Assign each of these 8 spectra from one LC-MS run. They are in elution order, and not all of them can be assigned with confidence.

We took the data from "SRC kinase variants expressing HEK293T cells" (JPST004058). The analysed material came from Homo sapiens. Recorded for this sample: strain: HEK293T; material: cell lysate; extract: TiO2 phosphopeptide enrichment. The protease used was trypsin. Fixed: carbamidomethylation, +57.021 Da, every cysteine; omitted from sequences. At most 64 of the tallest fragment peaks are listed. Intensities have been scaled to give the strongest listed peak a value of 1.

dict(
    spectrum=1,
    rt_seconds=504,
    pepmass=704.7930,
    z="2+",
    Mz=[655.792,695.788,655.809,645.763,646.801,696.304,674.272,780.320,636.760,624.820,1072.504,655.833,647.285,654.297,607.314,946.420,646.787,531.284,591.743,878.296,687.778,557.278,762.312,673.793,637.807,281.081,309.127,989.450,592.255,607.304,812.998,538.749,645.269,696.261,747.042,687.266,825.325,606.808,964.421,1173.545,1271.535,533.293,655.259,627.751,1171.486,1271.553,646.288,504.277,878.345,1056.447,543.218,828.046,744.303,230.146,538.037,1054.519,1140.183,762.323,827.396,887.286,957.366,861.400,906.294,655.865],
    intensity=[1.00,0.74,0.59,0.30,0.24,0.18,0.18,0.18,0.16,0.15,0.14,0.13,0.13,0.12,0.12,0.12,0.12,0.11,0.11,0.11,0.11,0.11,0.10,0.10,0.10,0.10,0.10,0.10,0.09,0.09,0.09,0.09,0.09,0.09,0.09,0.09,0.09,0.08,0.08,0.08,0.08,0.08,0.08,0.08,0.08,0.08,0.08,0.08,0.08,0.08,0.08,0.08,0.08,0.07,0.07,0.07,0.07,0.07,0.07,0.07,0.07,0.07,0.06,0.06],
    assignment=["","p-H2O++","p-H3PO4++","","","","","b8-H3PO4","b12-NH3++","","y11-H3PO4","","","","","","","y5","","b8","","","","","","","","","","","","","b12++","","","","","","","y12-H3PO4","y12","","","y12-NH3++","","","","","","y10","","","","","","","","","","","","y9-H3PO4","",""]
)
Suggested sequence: HTNPSSSS(ph)PGTRT [0.40]; alternatively HTNPS(ph)SSSPGTRT [0.25]; alternatively HTNPSS(ph)SSPGTRT [0.15]; alternatively HTNPSSS(ph)SPGTRT [0.15]
Source protein: Transforming growth factor-beta receptor-associated protein 1 (TGFBRAP1, Q8WUH2)
Protein positions: 848-860
Neutral mass: 1407.571 Da

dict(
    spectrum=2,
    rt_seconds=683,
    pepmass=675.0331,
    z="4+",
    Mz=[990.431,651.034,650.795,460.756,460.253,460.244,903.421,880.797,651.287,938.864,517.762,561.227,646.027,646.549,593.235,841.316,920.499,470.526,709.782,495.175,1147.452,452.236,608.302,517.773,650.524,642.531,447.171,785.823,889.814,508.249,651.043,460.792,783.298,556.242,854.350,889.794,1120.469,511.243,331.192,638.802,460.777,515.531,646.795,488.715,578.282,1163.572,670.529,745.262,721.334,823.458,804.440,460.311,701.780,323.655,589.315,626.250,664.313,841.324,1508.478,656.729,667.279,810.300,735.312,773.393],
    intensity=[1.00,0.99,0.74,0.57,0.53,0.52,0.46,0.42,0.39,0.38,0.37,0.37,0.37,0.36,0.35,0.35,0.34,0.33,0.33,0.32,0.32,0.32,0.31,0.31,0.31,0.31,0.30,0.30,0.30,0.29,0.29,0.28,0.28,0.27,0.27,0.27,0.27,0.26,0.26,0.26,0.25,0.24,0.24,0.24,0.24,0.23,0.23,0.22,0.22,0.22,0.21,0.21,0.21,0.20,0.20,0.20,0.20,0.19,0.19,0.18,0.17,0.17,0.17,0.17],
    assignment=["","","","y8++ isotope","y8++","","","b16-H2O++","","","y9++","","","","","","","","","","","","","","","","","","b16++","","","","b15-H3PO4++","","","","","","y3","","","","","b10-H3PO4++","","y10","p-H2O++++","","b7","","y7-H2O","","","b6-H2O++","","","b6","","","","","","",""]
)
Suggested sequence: DRPHASGT(ph)DGDESEEDPPEHKPSK [0.55]; alternatively DRPHASGTDGDES(ph)EEDPPEHKPSK [0.20]; alternatively DRPHAS(ph)GTDGDESEEDPPEHKPSK [0.10]
Source protein: Trimethylguanosine synthase (TGS1, Q96RS0)
Protein positions: 400-423
Neutral mass: 2696.103 Da

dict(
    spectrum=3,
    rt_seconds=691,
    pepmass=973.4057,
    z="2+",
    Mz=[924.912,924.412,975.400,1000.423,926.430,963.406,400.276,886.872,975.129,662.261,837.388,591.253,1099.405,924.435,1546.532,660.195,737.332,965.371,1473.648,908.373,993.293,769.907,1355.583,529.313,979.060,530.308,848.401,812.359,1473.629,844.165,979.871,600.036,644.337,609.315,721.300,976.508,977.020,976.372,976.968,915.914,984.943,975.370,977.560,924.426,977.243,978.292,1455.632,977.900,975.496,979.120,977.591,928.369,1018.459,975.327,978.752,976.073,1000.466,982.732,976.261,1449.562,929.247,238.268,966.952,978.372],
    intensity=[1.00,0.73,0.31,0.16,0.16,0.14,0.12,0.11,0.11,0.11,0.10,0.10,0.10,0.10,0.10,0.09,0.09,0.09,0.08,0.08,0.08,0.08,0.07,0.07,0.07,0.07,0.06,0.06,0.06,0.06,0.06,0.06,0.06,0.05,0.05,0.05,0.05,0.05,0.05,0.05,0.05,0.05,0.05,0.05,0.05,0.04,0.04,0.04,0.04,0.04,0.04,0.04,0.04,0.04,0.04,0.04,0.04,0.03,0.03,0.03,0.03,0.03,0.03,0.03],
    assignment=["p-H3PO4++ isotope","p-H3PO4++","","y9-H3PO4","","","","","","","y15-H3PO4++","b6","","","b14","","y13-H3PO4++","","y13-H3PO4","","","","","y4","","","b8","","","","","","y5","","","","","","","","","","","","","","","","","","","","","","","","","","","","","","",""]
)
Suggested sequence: SSSISEEKGDS(ph)DDEKPR [0.85]; alternatively SSSIS(ph)EEKGDSDDEKPR [0.05]
Source protein: Apoptotic chromatin condensation inducer in the nucleus (ACIN1, Q9UKV3)
Protein positions: 206-222
Neutral mass: 1944.797 Da
Order taken from the database: S1-E6, E7-K8, G9-D12, K15-R17

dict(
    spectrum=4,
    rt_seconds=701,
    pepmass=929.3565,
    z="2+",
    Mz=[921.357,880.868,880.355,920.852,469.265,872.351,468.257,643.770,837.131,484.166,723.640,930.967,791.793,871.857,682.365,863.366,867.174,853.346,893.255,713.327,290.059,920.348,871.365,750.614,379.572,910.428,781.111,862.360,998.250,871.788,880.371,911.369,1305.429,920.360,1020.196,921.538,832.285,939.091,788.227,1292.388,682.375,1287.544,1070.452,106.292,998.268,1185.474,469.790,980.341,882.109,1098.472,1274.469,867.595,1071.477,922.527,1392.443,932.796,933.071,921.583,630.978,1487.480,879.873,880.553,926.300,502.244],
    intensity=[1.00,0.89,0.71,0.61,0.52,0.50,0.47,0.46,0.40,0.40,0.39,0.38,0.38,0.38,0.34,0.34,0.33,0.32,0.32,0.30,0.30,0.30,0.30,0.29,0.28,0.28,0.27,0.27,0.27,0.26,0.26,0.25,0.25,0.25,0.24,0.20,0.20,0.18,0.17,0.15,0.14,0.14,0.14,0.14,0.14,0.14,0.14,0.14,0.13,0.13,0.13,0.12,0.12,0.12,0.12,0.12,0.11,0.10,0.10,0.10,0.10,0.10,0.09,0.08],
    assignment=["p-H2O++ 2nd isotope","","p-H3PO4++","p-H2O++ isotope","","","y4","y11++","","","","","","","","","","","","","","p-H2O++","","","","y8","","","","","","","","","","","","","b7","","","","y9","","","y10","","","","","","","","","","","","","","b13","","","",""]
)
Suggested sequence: S(ph)TSSETDCNDNVPSHK [0.65]; alternatively STSS(ph)ETDCNDNVPSHK [0.10]
Neutral mass: 1856.698 Da

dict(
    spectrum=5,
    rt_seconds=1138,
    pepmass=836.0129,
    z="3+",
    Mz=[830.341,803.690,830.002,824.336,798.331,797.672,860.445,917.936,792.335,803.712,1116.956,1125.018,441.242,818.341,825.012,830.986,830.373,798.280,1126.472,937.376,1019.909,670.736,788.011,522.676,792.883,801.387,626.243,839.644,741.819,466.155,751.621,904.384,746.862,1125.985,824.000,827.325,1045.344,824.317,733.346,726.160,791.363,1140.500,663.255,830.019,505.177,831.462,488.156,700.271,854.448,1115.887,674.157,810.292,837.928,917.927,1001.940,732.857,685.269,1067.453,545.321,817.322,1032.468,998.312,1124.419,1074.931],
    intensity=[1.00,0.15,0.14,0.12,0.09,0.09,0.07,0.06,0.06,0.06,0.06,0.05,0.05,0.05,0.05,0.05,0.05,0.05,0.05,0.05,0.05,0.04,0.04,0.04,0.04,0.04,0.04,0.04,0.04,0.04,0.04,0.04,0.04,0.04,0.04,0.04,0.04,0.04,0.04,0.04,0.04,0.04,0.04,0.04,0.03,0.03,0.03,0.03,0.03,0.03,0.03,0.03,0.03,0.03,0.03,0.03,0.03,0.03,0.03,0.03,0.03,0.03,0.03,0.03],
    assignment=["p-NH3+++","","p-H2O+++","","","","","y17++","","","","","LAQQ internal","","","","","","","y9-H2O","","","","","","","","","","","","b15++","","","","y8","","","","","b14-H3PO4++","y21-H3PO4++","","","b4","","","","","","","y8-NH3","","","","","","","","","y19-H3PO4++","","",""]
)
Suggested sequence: QESCS(ph)PHHPQVLAQQGSGSS(ph)PK [0.50]; alternatively QESCS(ph)PHHPQVLAQQGSGS(ph)SPK [0.15]; alternatively QESCS(ph)PHHPQVLAQQGS(ph)GSSPK [0.15]
Source protein: Zinc finger protein 687 (ZNF687, Q8N1G0)
Protein positions: 223-244
Neutral mass: 2505.017 Da

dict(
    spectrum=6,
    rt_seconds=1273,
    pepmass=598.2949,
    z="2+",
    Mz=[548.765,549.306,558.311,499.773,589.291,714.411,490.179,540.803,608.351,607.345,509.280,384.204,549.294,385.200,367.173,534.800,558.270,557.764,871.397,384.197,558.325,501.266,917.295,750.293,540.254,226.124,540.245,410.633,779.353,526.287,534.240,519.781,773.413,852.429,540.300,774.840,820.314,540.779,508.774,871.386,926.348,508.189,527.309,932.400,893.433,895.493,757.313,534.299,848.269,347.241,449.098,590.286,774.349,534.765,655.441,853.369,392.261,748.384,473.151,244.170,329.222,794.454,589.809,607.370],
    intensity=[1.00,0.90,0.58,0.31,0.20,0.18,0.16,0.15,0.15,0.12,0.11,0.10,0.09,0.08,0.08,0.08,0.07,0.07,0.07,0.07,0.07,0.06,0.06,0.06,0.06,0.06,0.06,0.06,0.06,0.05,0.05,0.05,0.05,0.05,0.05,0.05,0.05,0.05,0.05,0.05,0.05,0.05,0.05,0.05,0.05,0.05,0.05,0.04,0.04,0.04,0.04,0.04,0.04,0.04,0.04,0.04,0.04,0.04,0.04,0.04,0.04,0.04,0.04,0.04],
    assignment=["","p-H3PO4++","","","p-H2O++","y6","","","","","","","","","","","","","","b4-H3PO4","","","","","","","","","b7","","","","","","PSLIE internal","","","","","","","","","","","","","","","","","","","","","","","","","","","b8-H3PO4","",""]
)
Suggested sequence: RASS(ph)PSLIER [0.75]; alternatively RAS(ph)SPSLIER [0.15]
Source protein: Uncharacterized protein C1orf226 (C1orf226, A1L170)
Protein positions: 220-229
Neutral mass: 1194.575 Da

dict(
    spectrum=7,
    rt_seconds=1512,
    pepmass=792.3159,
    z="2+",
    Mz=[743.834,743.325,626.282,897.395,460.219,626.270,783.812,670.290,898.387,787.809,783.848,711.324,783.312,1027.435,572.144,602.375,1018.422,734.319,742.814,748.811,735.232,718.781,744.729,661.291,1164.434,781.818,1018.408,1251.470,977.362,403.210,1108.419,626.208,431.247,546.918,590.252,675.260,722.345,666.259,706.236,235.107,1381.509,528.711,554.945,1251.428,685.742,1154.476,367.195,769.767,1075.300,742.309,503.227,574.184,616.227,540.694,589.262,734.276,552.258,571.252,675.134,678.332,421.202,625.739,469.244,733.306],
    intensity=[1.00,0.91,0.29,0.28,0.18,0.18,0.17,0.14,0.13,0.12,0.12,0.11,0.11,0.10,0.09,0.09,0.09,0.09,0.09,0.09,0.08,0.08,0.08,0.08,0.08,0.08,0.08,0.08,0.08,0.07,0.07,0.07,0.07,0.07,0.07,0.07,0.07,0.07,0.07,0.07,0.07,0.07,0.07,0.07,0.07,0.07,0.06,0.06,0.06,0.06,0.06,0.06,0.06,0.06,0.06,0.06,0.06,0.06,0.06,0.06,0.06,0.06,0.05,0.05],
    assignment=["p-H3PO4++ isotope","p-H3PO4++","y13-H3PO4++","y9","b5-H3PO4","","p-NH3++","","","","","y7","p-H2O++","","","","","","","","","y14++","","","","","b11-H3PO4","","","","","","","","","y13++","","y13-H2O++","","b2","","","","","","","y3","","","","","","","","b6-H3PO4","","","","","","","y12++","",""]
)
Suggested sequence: FSVS(ph)GEGEGDATYGK [0.98]
Source protein: Green fluorescent protein (GFP, P42212)
Protein positions: 27-41
Neutral mass: 1582.617 Da
Order taken from the database: S4-E6, G7-E8, G9-T12, Y13-K15

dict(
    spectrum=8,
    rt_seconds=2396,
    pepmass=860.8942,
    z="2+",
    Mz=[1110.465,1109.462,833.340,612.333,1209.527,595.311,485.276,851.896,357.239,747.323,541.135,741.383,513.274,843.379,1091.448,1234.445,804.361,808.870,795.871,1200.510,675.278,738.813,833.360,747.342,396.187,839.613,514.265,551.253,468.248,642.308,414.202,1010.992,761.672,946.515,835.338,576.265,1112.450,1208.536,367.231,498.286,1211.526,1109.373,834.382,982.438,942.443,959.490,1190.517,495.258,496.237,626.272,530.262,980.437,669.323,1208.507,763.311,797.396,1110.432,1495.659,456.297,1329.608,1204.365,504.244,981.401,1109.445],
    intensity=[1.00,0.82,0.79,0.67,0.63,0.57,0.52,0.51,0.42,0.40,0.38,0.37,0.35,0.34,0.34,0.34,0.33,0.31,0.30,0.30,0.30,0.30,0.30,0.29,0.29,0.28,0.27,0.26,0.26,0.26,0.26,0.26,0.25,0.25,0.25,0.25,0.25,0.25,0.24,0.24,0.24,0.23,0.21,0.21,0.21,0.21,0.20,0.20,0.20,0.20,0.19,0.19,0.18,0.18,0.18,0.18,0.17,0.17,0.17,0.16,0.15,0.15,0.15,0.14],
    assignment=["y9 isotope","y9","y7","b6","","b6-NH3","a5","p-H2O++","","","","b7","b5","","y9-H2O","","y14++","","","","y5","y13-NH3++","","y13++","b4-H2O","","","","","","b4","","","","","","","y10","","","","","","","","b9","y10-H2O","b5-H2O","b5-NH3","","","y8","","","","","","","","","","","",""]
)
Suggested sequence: LNEGVVEFASY(ph)GDLK [0.98]
Source protein: Serine/arginine-rich splicing factor 5 (SRSF5, Q13243)
Protein positions: 144-158
Neutral mass: 1719.774 Da
Order taken from the database: E3-G4, Y11-K15